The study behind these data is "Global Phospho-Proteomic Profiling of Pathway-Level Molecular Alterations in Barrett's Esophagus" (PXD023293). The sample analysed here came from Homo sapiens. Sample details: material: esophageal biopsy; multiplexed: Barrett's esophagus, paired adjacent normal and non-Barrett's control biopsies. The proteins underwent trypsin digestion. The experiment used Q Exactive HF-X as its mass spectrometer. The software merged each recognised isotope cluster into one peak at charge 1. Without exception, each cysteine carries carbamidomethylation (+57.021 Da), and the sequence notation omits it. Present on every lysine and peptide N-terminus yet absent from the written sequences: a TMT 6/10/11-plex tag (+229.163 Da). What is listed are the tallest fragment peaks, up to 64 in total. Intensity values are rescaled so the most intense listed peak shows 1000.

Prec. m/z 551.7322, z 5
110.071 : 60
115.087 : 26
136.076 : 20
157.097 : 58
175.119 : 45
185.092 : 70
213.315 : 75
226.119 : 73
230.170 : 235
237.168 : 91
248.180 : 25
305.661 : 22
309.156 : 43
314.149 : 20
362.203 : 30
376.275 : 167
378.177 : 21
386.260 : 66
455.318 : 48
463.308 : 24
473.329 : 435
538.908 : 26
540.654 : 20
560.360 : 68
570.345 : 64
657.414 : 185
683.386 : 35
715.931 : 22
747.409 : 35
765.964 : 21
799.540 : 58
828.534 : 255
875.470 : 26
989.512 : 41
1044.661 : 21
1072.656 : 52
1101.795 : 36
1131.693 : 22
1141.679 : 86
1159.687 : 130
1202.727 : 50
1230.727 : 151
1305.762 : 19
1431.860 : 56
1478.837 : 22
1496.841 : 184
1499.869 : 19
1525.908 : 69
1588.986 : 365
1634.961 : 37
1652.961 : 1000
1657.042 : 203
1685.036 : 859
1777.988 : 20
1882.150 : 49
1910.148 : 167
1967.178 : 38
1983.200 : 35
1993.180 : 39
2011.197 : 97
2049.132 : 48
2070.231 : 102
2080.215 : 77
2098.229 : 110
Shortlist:
1. SGPKPFSAPKPQTSPSPK, 99%
Formula: C115[13C]16H212N26[15N]4O33 | Calculated mass: 2753.6251 Da | Intensity explained: 58% | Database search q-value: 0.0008 | Protein match: Adenylyl cyclase-associated protein 1 (CAP1, Q01518) | Protein positions: 295-312 | Species: Homo sapiens | Precursor neutral mass: 2753.625 Da | Order taken from the database: S1-K4, P5-F6, P9-K10, P11-Q12
Peaks accounted for: internal SP-CO 157.097, internal SP 185.092, internal PQ 226.119, intact tag 230.170, y2(2+) 237.168, y1 376.275, y2-H2O 455.318, y2 473.329, y3 560.360, y4 657.414, b4 828.534, a6 1044.661, b6 1072.656, a7 1131.693, b7 1159.687, a8 1202.727, b8 1230.727, a10 1657.042, b10 1685.036, a12 1882.150, b12 1910.148, a13 1983.200, b13-H2O 1993.180, b13 2011.197, a14 2070.231, b14-H2O 2080.215, b14 2098.229